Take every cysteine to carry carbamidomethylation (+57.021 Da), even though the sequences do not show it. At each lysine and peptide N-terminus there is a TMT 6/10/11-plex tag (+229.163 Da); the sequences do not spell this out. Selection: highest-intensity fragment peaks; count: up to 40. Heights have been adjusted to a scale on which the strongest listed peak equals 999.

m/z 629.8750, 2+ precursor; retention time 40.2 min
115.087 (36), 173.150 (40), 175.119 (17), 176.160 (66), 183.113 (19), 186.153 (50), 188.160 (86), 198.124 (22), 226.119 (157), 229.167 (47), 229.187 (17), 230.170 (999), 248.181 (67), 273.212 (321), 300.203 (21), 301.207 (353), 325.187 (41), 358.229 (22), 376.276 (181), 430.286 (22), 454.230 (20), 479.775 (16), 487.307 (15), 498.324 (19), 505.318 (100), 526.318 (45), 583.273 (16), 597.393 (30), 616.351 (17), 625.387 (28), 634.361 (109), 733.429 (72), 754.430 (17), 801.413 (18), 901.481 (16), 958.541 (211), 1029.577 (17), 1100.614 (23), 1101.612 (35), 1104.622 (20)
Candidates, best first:
#1 APQVEEK, 0.99
PTMs: only the fixed ones
Mass error: +1.6 ppm
Cleavages seen: 5 of 6
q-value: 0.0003
Peak labels:
  230.170 intact tag
  301.207 b1
  273.212 a1
  958.541 y6
  376.276 y1
  226.119 int(PQ)
  634.361 y3
  505.318 y2
  733.429 y4
  526.318 b3
  325.187 int(PQV)
  597.393 a4
  625.387 b4
  198.124 int(PQ-CO)
  454.230 int(PQVE)
  498.324 a3
  616.351 y3-H2O
  754.430 b5
  583.273 int(PQVEE)
  479.775 y6^2
  487.307 y2-H2O

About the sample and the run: Digested with trypsin. Instrument used: Q Exactive HF. Fragmentation used: HCD.